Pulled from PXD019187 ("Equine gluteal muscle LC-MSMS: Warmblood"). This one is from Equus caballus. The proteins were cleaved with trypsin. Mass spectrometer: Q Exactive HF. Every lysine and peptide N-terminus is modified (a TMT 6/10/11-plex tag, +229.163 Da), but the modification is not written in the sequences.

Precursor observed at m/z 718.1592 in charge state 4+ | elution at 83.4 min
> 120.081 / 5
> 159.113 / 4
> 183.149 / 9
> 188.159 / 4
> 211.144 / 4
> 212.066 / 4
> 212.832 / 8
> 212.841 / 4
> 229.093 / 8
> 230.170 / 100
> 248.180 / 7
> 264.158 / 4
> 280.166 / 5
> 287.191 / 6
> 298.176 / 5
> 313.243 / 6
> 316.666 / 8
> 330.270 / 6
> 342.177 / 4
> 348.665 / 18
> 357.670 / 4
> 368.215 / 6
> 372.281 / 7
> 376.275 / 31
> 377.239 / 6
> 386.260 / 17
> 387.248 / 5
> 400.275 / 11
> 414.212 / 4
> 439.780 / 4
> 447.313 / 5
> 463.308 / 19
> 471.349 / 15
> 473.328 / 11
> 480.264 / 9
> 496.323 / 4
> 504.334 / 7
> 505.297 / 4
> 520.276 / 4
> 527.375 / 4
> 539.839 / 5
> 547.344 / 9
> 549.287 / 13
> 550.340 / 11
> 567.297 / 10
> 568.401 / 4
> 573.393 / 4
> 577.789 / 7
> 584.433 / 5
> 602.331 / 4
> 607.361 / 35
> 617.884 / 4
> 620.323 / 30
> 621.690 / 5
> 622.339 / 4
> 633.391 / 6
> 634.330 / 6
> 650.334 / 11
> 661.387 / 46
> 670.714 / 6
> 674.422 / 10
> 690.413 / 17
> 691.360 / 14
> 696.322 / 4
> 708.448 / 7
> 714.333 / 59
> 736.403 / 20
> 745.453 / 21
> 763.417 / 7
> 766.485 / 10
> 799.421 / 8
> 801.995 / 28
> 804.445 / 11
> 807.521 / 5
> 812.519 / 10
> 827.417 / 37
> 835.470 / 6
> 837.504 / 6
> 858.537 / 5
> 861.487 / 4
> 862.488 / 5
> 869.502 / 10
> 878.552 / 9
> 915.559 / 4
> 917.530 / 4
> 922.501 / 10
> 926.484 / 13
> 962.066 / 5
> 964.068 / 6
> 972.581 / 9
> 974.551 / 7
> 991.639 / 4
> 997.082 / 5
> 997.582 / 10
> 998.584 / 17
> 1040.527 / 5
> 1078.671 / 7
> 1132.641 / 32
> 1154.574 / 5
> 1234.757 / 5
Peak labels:
230.170,whole tag
280.166,int PIS-H2O
298.176,int PIS
342.177,int NNL
376.275,y1
463.308,y2
480.264,b2
549.287,b3-H2O
550.340,y3
567.297,b3
568.401,int LKP
584.433,int LLK
607.361,y4
650.334,b4-CH4SO
696.322,b4-H2O
714.333,b4
736.403,y5
745.453,y10++
763.417,b5-CH4SO
799.421,a5
801.995,y11++
827.417,b5
835.470,y6
858.537,y12++
862.488,b6-CH4SO
869.502,b11++
915.559,y13++
922.501,y7
926.484,b6
964.068,y14-NH3++
972.581,y14++
1040.527,b7
1132.641,y9
1154.574,b8
Candidates, best first:
1. SYSM[+15.9949]IVNNLLKPISVEGSSK (confident, 99%)
Molecular formula: C119[13C]12H220N27[15N]3O38S | Monoisotopic mass: 2868.6239 Da | Mass error: -5.6 ppm | Matched intensity: 51% | Bonds covered: 17 of 19 | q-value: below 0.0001 | Observed mass: 2868.608 Da | Order not shown by the fragments: S1-Y2, P12-I13